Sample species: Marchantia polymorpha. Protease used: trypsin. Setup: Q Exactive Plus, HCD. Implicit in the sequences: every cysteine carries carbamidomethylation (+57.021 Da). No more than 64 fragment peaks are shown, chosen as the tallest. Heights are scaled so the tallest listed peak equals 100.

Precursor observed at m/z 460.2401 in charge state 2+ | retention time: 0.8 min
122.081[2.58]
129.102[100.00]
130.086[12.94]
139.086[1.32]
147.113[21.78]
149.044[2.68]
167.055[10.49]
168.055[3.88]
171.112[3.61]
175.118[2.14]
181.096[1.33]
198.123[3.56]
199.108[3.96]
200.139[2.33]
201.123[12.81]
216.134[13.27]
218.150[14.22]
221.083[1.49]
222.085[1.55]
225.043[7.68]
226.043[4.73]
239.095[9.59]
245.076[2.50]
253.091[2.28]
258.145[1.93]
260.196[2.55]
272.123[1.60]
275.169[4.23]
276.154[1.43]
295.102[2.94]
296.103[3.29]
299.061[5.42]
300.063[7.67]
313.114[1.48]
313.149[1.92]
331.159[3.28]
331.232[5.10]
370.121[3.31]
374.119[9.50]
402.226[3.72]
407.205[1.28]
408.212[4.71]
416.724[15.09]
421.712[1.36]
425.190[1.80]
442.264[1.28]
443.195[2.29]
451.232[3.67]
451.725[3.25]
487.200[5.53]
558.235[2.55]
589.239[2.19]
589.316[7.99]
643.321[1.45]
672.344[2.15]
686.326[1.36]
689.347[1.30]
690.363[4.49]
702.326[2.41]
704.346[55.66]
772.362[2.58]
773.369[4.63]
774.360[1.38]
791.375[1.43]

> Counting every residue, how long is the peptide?
Its length is 8 residues.

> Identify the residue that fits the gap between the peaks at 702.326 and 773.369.
The match is alanine (A): gap 71.043, residue mass 71.037.

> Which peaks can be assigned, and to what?
129.10: y1-H2O; 130.09: y1-NH3; 147.11: y1; 198.12: b2-H2O; 199.11: b2-NH3; 200.14: y2-H2O; 201.12: y2-NH3; 216.13: b2; 218.15: y2; 245.08: DE internal; 313.15: b3-H2O; 331.16: b3; 331.23: y3; 374.12: DEE internal; 408.21: y7-NH3++; 416.72: y7++; 442.26: y4-H2O; 451.23: precursor-H2O++; 451.73: precursor-NH3++; 487.20: DEEL internal; 589.24: b5; 589.32: y5; 686.33: y6-H2O; 702.33: b6; 704.35: y6; 773.37: b7

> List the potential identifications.
SKDEELAK
Probability: 99%